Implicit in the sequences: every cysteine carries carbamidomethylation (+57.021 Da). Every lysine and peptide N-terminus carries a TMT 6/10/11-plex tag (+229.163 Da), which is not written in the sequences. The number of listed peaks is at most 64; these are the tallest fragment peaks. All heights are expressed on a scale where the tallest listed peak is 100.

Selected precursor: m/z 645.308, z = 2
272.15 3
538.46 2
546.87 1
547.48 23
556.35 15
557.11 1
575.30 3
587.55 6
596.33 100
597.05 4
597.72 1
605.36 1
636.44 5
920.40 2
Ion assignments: 272.15 (y2 +PR); 920.40 (b6-98); 596.33 (precursor-98^2); 636.44 (precursor-18^2)
Candidates, best first:
1. RGS(ph)ART(ph)PR (0.60)

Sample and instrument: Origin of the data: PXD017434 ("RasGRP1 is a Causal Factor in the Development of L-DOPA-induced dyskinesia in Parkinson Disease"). Sample: Mus musculus. Experimental condition: material: striatum; treatment: L-DOPA; extract: phosphopeptide enrichment (Fe-NTA). Peptides were generated by digestion with trypsin. MS/MS on Orbitrap Fusion, fragmentation by CID. Fragment masses are of low resolution, good to about 0.5 m/z.